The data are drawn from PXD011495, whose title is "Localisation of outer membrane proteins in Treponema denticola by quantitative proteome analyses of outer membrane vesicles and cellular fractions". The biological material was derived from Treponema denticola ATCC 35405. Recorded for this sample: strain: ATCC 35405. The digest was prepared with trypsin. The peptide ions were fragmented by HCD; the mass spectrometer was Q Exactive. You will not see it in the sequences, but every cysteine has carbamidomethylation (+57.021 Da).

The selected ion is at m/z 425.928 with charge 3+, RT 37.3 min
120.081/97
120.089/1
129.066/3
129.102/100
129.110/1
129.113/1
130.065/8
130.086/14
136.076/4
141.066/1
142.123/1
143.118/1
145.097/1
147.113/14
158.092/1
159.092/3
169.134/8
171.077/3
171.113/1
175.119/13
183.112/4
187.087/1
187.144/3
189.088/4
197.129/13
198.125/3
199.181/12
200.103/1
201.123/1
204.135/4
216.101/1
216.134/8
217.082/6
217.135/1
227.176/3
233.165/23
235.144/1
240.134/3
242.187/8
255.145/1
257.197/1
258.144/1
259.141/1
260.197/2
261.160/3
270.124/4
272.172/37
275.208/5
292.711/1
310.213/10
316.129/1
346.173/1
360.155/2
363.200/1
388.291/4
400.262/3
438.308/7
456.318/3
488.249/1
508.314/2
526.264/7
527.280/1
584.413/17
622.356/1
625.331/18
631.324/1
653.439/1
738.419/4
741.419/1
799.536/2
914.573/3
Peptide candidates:
1. FLTDSKPVLKK | 0.99
Elemental formula: C60H102N14O16 | Monoisotopic mass: 1274.7598 Da | Matched intensity: 57% | Backbone bonds with an ion: 7 of 10 | Protein's organism: Treponema denticola | Measured neutral mass: 1274.762 Da | Stretches of unproven order: F1-L2, S5-K6, P7-V8
Annotation: 120.081 = immonium F, 129.102 = y1-H2O, 130.086 = y1-NH3, 147.113 = y1, 233.165 = a2, 257.197 = y2-H2O, 261.160 = b2, 275.208 = y2, 292.711 = y5++, 310.213 = internal-PVL, 388.291 = y3, 438.308 = internal-KPVL, 508.314 = y9++, 584.413 = y5, 799.536 = y7, 914.573 = y8